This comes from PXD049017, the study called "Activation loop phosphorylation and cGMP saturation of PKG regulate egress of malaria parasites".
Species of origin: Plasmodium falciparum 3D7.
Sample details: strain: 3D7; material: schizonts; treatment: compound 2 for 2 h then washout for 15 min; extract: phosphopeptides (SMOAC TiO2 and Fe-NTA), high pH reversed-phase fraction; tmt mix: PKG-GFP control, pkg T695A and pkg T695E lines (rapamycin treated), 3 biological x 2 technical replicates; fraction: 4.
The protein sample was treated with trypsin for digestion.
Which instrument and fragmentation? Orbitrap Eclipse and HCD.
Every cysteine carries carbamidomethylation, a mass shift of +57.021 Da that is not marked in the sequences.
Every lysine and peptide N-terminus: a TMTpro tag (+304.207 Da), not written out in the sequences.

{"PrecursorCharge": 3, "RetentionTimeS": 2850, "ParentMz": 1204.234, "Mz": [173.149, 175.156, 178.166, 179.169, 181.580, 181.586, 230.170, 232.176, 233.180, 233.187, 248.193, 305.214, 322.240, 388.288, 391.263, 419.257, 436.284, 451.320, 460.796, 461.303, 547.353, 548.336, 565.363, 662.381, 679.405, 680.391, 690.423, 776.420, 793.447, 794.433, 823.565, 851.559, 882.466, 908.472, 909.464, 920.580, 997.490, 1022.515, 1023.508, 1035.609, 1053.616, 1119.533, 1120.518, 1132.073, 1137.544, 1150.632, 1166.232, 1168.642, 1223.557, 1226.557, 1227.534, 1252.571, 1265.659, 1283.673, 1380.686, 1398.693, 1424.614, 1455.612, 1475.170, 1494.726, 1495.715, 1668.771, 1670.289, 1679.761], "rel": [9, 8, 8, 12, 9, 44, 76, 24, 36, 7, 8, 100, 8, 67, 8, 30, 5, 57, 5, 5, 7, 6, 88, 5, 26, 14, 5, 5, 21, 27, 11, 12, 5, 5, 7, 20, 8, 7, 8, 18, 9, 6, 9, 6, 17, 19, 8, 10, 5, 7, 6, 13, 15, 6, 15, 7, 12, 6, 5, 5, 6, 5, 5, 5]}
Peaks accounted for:
m/z 451.320: y1 +K
m/z 565.363: y2 +N
m/z 679.405: y3 +N
m/z 793.447: y4 +N
m/z 908.472: y5 +D
m/z 1022.515: y6 +N
m/z 419.257: b1 +N
m/z 851.559: b2 +K
m/z 547.353: y2-H2O
m/z 548.336: y2-NH3
m/z 662.381: y3-NH3
m/z 776.420: y4-NH3
m/z 1119.533: y7-NH3
m/z 920.580: b3-H3PO4
m/z 460.796: b3-H3PO4^2+
m/z 1035.609: b4-H3PO4
m/z 1150.632: b5-H3PO4
m/z 1265.659: b6-H3PO4
m/z 1380.686: b7-H3PO4
m/z 1494.726: b8-H3PO4
m/z 391.263: a1
m/z 823.565: a2
m/z 305.214: intact tag
Top candidate: NKS(+79.97)DDDDNYKGDDNNDNNNK, 95%
Mods: phosphorylation on S3; Calculated mass: 3609.6963 Da; Bond coverage: 8 of 19; Source protein: Pre-mRNA-processing-splicing factor 8, putative (PF3D7_0405400, Q8I1X5); Residues: 886-905; Measured neutral mass: 3609.680 Da